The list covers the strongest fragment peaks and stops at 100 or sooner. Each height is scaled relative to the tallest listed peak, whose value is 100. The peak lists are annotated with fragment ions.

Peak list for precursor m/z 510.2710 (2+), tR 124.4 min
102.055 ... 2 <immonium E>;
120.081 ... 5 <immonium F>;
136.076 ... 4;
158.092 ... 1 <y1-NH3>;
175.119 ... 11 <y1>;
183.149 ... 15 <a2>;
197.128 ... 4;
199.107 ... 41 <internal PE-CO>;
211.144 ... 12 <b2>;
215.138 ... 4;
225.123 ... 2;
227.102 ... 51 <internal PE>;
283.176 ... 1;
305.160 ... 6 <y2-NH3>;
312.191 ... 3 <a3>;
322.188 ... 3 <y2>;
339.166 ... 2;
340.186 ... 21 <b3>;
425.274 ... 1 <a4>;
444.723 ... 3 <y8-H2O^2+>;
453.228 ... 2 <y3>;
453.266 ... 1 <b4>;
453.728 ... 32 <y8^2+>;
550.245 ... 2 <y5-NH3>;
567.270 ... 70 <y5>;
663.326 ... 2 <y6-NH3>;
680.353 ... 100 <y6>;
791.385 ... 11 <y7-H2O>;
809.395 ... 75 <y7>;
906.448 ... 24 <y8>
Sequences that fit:
1. LPELGGMFR	0.99
PTMs: none
Chemical formula: C46H74N12O12S
Precursor error: +0.5 ppm
Share of listed intensity explained: 97%
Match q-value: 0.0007

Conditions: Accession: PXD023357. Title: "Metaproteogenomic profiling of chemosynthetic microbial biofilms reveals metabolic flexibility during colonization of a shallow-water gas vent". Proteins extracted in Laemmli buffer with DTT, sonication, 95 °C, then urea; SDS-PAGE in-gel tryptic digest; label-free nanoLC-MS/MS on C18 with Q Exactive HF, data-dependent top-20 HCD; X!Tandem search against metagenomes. Recorded for this sample: organism: microbial mat metagenome (Epsilon- and Gammaproteobacteria); material: filamentous microbial biofilm; setting: shallow-water marine gas vent, about 3 m depth; extract: total protein, Laemmli buffer and urea, in-gel trypsin digest; method: label-free nanoLC-MS/MS, C18, Q Exactive HF, data-dependent acquisition. Cleavage enzyme: trypsin.